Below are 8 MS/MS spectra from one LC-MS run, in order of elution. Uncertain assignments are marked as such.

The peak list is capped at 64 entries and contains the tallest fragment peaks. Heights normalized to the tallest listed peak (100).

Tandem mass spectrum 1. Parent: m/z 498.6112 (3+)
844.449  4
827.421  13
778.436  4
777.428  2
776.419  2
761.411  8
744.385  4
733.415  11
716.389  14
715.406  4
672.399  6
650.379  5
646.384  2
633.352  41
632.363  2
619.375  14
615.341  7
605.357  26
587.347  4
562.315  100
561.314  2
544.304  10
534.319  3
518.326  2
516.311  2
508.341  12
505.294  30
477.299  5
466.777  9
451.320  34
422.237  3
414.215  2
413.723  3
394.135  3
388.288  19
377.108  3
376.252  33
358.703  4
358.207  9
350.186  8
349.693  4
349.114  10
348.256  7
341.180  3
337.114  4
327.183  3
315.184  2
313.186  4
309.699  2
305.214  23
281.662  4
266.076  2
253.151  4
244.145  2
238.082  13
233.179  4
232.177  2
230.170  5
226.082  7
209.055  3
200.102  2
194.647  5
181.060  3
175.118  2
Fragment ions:
451.320  y1+ +K(+304.21)
508.341  y2+ +G
733.415  y4+ +N(-17.03)Q
376.252  b1+ +(+304.21)-A
505.294  b2+ +E
562.315  b3+ +G
633.352  b4+ +A
761.411  b5+ +Q
619.375  y3-NH3+
715.406  y4-H2O+
716.389  y4-NH3+
844.449  y5-NH3+
544.304  b3-H2O+
615.341  b4-H2O+
744.385  b5-NH3+
348.256  a1+
477.299  a2+
534.319  a3+
605.357  a4+
200.102  int AQ
226.082  int QN(-17.03)
305.214  tag ion
First choice: (+304.21)-AEGAQN(-17.03)QGK(+304.21), about even, 55%; alternatively (+304.21)-AEGAQNQ(-17.03)GK(+304.21), less likely, 15%; alternatively other, less likely, 30%
Localization is not certain.

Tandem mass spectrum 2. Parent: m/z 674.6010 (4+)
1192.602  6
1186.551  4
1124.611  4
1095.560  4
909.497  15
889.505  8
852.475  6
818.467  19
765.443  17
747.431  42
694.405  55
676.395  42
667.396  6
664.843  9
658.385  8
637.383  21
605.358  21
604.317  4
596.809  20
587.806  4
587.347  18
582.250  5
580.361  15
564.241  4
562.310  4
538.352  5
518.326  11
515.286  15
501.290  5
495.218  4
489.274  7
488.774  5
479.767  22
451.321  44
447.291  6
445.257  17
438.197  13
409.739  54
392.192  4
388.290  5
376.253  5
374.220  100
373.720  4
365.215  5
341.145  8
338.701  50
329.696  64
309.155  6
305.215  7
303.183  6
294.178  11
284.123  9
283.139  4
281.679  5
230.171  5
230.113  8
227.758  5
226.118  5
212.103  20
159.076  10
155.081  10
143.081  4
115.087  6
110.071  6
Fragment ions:
451.321  y1+ +K(+304.21)
580.361  y2+ +E
637.383  y3+ +G
694.405  y4+ +G
765.443  y5+ +A
852.475  y6+ +S
909.497  y7+ +G
1095.560  y9+ +GE
1192.602  y10+ +P
596.809  y10++
376.253  b1+ +(+304.21)-A
447.291  b2+ +A
518.326  b3+ +A
605.358  b4+ +S
676.395  b5+ +A
747.431  b6+ +A
818.467  b7+ +A
889.505  b8+ +A
281.679  y2-H2O++
338.701  y4-H2O++
374.220  y5-H2O++
587.806  y10-H2O++
664.843  y12-H2O++
587.347  b4-H2O+
658.385  b5-H2O+
115.087  int AA-CO
143.081  int AA
155.081  int PG
159.076  int AS
212.103  int GPG
230.113  int AAS
284.123  int PGE
309.155  int PGPG
341.145  int GPGE
438.197  int PGPGE
495.218  int PGPGEG
305.215  tag ion
First choice: (+304.21)-AAASAAAASAASGSPGPGEGSAGGEK(+304.21), almost certain, 99%
Species: Homo sapiens; Order taken from the database: S9-G16, G18-E19

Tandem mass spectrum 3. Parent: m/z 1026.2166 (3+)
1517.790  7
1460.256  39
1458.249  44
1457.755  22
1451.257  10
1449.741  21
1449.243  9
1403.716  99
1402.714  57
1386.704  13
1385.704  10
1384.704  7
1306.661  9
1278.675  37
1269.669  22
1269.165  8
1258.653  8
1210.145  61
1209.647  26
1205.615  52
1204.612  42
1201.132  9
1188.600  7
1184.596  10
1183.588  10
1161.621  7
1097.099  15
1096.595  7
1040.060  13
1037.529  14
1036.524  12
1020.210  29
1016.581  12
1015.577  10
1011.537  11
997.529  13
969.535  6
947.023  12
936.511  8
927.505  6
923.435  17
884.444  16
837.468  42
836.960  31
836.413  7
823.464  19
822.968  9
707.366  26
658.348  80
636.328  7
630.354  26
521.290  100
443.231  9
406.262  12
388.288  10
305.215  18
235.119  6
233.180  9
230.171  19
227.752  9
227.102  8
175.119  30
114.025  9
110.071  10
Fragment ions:
175.119  y1+ +R
636.328  y6+
707.366  y7+ +A
836.413  y8+ +E
923.435  y9+ +S
1036.524  y10+ +L
1204.612  y12+ +PA
1402.714  y14+ +PT
406.262  b1+ +(+304.21)-T
521.290  b2+ +D
658.348  b3+ +H
884.444  b5+ +PE
997.529  b6+ +I
1183.588  b8+ +GE
836.960  b10++ +GK(+304.21)
1384.704  y14-H2O+
1385.704  y14-NH3+
1269.165  y22-NH3++
927.505  b12-NH3++
1011.537  b14-NH3++
630.354  a3+
969.535  a6+
227.102  int PE
235.119  int HP
110.071  H immonium
305.215  tag ion
837.468  b10++ 13C
1037.529  y10+ 13C
1184.596  b8+ 13C
1205.615  y12+ 13C
1269.669  y22-NH3++ 13C
1386.704  y14-NH3+ 13C
1403.716  y14+ 13C
First choice: (+304.21)-TDHPEIGEGK(+304.21)PTPALSEASSSSIR with an M+2 precursor, almost certain, 99%
Species: Homo sapiens; Order taken from the database: P4-E5, G7-E8, G9-K10, P11-T12, P13-A14, S19-I23

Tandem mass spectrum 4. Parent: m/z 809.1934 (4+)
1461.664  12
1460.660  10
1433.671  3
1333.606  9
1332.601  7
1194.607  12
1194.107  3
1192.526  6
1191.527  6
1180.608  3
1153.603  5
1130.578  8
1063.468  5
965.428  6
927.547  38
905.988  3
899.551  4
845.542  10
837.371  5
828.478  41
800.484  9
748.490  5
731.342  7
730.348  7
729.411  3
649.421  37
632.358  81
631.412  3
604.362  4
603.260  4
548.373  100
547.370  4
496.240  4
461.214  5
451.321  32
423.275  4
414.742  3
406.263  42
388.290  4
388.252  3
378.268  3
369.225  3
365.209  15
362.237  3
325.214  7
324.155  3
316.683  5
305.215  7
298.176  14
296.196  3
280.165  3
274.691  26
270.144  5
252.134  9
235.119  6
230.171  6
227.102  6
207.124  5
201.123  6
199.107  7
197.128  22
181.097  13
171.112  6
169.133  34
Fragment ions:
451.321  y1+ +K(+304.21)
548.373  y2+ +P
274.691  y2++
649.421  y3+ +T
325.214  y3++
748.490  y4+ +V
845.542  y5+ +P
423.275  y5++
406.263  b1+ +(+304.21)-T
632.358  b3+ +PE
729.411  b4+ +P
828.478  b5+ +V
927.547  b6+ +V
1194.107  b20++
631.412  y3-H2O+
378.268  a1+
604.362  a3+
800.484  a5+
899.551  a6+
169.133  int PV-CO
171.112  int PT-CO
181.097  int PT-H2O
197.128  int PV
199.107  int PT
201.123  int VT
207.124  int PH-CO
227.102  int PE
235.119  int PH
252.134  int PTA-H2O
270.144  int PTA
280.165  int VPT-H2O
296.196  int PVV
298.176  int VPT
324.155  int PEP
461.214  int PEPH
496.240  int PTAPE
603.260  int PTTSTD
305.215  tag ion
1194.607  b20++ 13C
First choice: (+304.21)-TPEPVVPTAPEPHPTTSTDQPVTPK(+304.21) with an M+2 precursor, highly likely, 90%
Species: Homo sapiens; Order taken from the database: P2-E3, P7-Q20

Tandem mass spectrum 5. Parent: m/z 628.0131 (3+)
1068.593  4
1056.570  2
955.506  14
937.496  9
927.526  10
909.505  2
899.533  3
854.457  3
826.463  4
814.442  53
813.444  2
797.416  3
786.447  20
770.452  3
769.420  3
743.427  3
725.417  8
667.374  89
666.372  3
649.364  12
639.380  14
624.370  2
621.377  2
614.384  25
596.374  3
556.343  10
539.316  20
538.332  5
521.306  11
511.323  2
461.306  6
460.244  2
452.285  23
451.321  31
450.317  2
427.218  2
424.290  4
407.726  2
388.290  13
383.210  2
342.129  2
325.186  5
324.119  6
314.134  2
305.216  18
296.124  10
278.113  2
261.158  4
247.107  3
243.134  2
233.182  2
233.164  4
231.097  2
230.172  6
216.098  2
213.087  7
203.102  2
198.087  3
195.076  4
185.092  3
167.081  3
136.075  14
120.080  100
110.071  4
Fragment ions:
451.321  y1+ +K(+304.21)
614.384  y2+ +Y
743.427  y3+ +E
826.463  y4+ +T(-18.01)
955.506  y5+ +E
1068.593  y6+ +L
452.285  b1+ +(+304.21)-F
539.316  b2+ +S
667.374  b3+ +Q
814.442  b4+ +F
927.526  b5+ +L
1056.570  b6+ +E
596.374  y2-H2O+
725.417  y3-H2O+
937.496  y5-H2O+
521.306  b2-H2O+
649.364  b3-H2O+
797.416  b4-NH3+
424.290  a1+
511.323  a2+
639.380  a3+
786.447  a4+
899.533  a5+
185.092  int ET(-18.01)-CO
195.076  int ET(-18.01)-H2O
198.087  int SQ-H2O
213.087  int ET(-18.01)
216.098  int SQ
233.164  int FL-CO
243.134  int LE
261.158  int FL
324.119  int ET(-18.01)E-H2O
342.129  int ET(-18.01)E
120.080  F immonium
136.075  Y immonium
305.216  tag ion
First choice: (+304.21)-FSQFLET(-18.01)EYK(+304.21), highly likely, 85%; alternatively (+304.21)-FSQFLETE(-18.01)YK(+304.21), less likely, 5%
Localization is not certain.
Species: Homo sapiens; Order taken from the database: none

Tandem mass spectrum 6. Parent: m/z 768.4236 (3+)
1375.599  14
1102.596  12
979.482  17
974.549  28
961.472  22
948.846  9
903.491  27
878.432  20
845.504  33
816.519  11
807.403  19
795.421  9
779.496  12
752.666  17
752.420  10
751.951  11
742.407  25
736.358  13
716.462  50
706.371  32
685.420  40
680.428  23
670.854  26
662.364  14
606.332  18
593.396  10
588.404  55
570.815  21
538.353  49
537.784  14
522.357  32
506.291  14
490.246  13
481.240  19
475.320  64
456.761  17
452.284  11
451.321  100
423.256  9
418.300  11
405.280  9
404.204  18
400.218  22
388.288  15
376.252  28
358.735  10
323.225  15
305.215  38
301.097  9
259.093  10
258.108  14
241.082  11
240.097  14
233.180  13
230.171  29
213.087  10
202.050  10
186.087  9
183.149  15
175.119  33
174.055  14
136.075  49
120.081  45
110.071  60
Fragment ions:
451.321  y1+ +K(+304.21)
538.353  y2+ +S
685.420  y3+ +F
903.491  y4+ +W(+31.99)
376.252  b1+ +(+304.21)-A
475.320  b2+ +V
588.404  b3+ +L
716.462  b4+ +Q
845.504  b5+ +E
974.549  b6+ +E
120.081  F immonium
305.215  tag ion
First choice: (+304.21)-AVLQEEQANLW(+31.99)FSK(+304.21), highly likely, 90%
Species: Homo sapiens; Order taken from the database: Q7-L10

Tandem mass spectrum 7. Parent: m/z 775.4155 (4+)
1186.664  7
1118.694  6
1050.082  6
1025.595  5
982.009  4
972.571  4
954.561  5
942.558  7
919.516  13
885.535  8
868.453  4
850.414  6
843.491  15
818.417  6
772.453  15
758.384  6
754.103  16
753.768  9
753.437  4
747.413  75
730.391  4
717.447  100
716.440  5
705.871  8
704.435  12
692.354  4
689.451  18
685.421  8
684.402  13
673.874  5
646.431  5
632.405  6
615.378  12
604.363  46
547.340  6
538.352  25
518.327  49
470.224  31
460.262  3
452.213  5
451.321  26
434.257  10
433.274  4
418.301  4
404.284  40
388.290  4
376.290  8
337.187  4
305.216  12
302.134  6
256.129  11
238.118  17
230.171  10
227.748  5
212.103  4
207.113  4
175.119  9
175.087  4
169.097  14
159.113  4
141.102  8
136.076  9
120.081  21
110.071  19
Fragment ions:
451.321  y1+ +K(+304.21)
538.352  y2+ +S
685.421  y3+ +F
772.453  y4+ +S
843.491  y5+ +A
942.558  y6+ +V
705.871  y10++
850.414  y13++ +SSD
434.257  b1+ +(+304.21)-E
547.340  b2+ +L
604.363  b3+ +G
717.447  b4+ +I
885.535  b6+ +PA
972.571  b7+ +S
1186.664  b9+ +VD
1025.595  y7-CH4SO+
673.874  y10-CH4SO++
818.417  y13-CH4SO++
954.561  b7-H2O+
689.451  a4+
238.118  int PAS-H2O
256.129  int PAS
302.134  int SVD
470.224  int PASVD
110.071  H immonium
120.081  F immonium
305.216  tag ion
First choice: (+304.21)-ELGIPASVDLVSSDPSHM(+15.99)VASFSK(+304.21) with an M+1 precursor, highly likely, 95%
Species: Homo sapiens; Order taken from the database: P5-A6, V8-D9, L10-V11, S12-D14, P15-M18

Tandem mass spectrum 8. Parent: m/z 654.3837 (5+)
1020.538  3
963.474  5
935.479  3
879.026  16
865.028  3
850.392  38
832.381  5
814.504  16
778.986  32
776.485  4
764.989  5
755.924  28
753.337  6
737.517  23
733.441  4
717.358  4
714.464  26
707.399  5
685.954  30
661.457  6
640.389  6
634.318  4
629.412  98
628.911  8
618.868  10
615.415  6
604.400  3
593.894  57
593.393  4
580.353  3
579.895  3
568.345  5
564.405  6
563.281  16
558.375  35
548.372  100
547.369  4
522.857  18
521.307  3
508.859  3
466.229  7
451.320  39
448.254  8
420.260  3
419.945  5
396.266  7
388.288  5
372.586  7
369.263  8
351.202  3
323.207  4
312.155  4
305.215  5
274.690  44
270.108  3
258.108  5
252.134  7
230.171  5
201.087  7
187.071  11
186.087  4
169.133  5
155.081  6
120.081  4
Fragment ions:
451.320  y1+ +K(+304.21)
548.372  y2+ +P
274.690  y2++
661.457  y3+ +L
776.485  y4+ +D
707.399  y11++
755.924  y12++ +P
737.517  b1+ +(+304.21)-K(+304.21)
369.263  b1++
522.857  b4++ +PPL
558.375  b5++ +A
593.894  b6++ +A
629.412  b7++ +A
685.954  b8++ +L
714.464  b9++ +G
778.986  b10++ +E
814.504  b11++ +A
879.026  b12++ +E
155.081  int PG
187.071  int GE
201.087  int EA
252.134  int PPG
258.108  int GEA
312.155  int PVD
351.202  int PGPV
448.254  int PPGPV
466.229  int PGPVD
521.307  int PPLAAA
563.281  int PPGPVD
305.215  tag ion
First choice: (+304.21)-K(+304.21)PPLAAALGEAEPPGPVDATDLPK(+304.21) with an M+1 precursor, almost certain, 99%
Species: Homo sapiens; Order taken from the database: P2-L4, P14-T20

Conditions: The sample under study is from Homo sapiens. The study extends TMTpro isobaric tagging to a 35-plex set by adding deuterium-containing reporter variants, normalising non-deuterated and deuterated channels as separate sub-plexes joined by a bridge channel. The approach was applied to compare protein expression between human cell lines and to a cysteine chemoproteomics experiment for compounds binding Pin1 cysteine-113. Conditions of this sample: material: cells. Digest: trypsin. Fragmentation used: HCD.